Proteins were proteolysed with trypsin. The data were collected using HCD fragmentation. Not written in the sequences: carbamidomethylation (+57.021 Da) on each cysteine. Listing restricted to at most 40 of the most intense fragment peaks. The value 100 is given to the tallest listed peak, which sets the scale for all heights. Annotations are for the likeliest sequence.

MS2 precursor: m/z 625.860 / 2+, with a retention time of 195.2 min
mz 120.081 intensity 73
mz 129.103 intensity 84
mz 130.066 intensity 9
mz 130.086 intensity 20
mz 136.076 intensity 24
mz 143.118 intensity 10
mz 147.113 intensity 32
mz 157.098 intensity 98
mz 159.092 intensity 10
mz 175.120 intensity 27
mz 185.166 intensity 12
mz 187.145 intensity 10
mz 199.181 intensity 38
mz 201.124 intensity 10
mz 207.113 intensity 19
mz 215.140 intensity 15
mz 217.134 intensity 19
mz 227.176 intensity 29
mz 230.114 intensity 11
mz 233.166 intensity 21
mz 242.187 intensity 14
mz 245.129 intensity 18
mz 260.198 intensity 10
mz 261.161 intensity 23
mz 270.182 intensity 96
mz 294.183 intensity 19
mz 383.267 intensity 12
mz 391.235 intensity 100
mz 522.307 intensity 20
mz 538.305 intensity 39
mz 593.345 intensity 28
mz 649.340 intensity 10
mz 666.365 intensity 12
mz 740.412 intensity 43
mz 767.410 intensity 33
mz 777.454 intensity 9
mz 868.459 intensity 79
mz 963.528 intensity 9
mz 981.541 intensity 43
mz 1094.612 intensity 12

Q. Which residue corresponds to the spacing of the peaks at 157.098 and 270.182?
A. The interval measures 113.084 and matches leucine or isoleucine (L/I), residue mass 113.084.

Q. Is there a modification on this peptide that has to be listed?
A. Reportable modification: yes; carbamylation on the N-terminus.

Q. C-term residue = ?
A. K = lysine.

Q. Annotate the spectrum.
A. y1+ = 147.113; y2+ = 294.183; y3+ = 391.235; y4+ = 538.305; y5+ = 666.365; y6+ = 767.410; y7+ = 868.459; y8+ = 981.541; b1+ = 157.098; b2+ = 270.182; b3+ = 383.267; y1-NH3+ = 130.086; y5-NH3+ = 649.340; y8-H2O+ = 963.528; a1+ = 129.103; a2+ = 242.187; int LT-CO = 187.145; int LL-CO = 199.181; int LT = 215.140; int FP-CO = 217.134; int LL = 227.176; int TQ = 230.114; int FP = 245.129; immonium F = 120.081

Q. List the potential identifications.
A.
* [Carbamyl]-LLLTTQFPFK 0.99